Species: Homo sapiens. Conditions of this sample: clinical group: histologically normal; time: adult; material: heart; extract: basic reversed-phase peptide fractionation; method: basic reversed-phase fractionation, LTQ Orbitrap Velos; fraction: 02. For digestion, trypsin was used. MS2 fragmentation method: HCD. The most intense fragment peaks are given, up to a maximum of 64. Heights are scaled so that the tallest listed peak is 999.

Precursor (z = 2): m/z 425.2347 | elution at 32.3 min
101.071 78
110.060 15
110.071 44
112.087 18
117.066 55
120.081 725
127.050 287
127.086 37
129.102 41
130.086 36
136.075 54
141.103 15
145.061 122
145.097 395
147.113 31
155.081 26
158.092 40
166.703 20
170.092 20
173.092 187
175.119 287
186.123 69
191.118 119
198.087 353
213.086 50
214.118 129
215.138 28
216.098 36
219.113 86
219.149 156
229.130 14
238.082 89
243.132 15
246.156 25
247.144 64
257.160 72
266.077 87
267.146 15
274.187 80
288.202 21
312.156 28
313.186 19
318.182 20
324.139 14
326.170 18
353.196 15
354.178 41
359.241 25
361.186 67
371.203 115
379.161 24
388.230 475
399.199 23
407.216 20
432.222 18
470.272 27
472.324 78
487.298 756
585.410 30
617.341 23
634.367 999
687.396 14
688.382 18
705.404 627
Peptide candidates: {"[Carbamyl]-TAFVNVR": "99%"}
Modified residues: carbamylation on the N-terminus; Formula: C37H60N12O11; Precursor error: +5.2 ppm; Species: Homo sapiens; Observed mass: 848.455 Da; Order taken from the database: none
Interpreted peaks:
101.071 78 ?
110.060 15 ?
110.071 44 ?
112.087 18 imm. R-NH3
117.066 55 a1
120.081 725 imm. F
127.050 287 ?
127.086 37 ?
129.102 41 ?
130.086 36 ?
136.075 54 ?
141.103 15 ?
145.061 122 b1
145.097 395 ?
147.113 31 ?
155.081 26 ?
158.092 40 y1-NH3
166.703 20 ?
170.092 20 ?
173.092 187 ?
175.119 287 y1
186.123 69 internal VN-CO
191.118 119 internal AF-CO
198.087 353 b2-H2O
213.086 50 ?
214.118 129 internal VN
215.138 28 ?
216.098 36 b2
219.113 86 internal AF
219.149 156 internal FV-CO
229.130 14 ?
238.082 89 ?
243.132 15 ?
246.156 25 ?
247.144 64 internal FV
257.160 72 y2-NH3
266.077 87 ?
267.146 15 ?
274.187 80 y2
288.202 21 ?
312.156 28 ?
313.186 19 internal VNV
318.182 20 internal AFV
324.139 14 ?
326.170 18 ?
353.196 15 ?
354.178 41 ?
359.241 25 ?
361.186 67 internal FVN
371.203 115 y3-NH3
379.161 24 ?
388.230 475 y3
399.199 23 ?
407.216 20 ?
432.222 18 internal AFVN
470.272 27 y4-NH3
472.324 78 ?
487.298 756 y4
585.410 30 ?
617.341 23 y5-NH3
634.367 999 y5
687.396 14 ?
688.382 18 y6-NH3
705.404 627 y6